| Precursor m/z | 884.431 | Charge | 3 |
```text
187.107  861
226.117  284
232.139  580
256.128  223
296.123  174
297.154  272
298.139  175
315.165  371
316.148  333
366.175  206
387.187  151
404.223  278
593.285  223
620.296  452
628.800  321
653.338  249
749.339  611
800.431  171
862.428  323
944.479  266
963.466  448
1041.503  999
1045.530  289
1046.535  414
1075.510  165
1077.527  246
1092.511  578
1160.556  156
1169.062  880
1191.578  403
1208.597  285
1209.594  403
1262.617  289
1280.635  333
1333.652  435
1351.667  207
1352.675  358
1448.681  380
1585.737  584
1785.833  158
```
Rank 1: SVQPSAPQASIHDAAVETIESESAAR
ID confidence: 99%
Mods: none
Molecular formula: C110H179N33O43
Source protein: DNA polymerase I (polA, A0A0K2GIU7)
Residues: 279-304
Assigned peaks:
187.107 → b2
226.117 → int(QP)
256.128 → int(PSA)
297.154 → b3-H2O
298.139 → b3-NH3
315.165 → b3
366.175 → int(IHD)
404.223 → y4
620.296 → y6
749.339 → y7
862.428 → y8
963.466 → y9
1041.503 → y20++
1092.511 → y10
1160.556 → y23-NH3++
1169.062 → y23++
1191.578 → y11
1262.617 → y12
1333.652 → y13
1448.681 → y14
1585.737 → y15

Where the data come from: Biological source: Nitrospira moscoviensis. Recorded for this sample: run type: fraction series; strain: M-1; genome: NZ_CP011801.1; material: cells; medium: NOB mineral salts medium with nitrite; setting: membrane bioreactor, steady state; extract: soluble protein fraction, high pH reversed-phase fractionated; fraction: high pH fraction 3. The protease here was trypsin. What were the spectra measured on? Q Exactive.